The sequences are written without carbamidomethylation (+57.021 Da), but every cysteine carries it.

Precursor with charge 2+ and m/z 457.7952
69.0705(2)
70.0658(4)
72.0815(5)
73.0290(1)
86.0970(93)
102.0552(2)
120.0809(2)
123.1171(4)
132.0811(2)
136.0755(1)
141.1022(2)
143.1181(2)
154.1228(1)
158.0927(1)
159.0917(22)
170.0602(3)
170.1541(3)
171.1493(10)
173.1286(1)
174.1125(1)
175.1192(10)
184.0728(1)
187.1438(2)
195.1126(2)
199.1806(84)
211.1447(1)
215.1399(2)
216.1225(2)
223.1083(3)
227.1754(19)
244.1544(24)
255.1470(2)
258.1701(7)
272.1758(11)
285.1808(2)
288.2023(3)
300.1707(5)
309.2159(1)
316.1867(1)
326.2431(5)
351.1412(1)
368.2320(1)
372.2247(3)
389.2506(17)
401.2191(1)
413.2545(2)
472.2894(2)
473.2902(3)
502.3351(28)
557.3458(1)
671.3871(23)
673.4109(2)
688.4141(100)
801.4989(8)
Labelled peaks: 688.41 y5; 86.10 imm L/I; 199.18 a2; 502.34 y4; 671.39 y5-17; 159.09 imm W; 227.18 b2; 389.25 y3; 272.18 IW-28 internal; 175.12 y1; 801.50 y6; 300.17 IW internal; 288.20 y2; 372.22 y3-17; 413.25 b3; 187.14 IT-28 internal; 215.14 IT internal; 158.09 y1-17; 401.22 WIT internal
Possible identities:
* IIWITLR	0.99
Mods: none
Monoisotopic mass: 913.5749 Da
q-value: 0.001
Precursor neutral mass: 913.576 Da
Order taken from the database: none

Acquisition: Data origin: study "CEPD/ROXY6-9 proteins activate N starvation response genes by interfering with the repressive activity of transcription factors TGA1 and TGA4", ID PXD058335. Sample origin: Arabidopsis thaliana. Sample details: strain: Col-0; material: root; treatment: biotin 150 µM, 1 h; extract: streptavidin pull-down of biotinylated proteins. Proteins were cut into peptides with trypsin. Data acquired on Q Exactive HF. Fragment m/z values are singly charged equivalents where a charge could be assigned, and as recorded otherwise.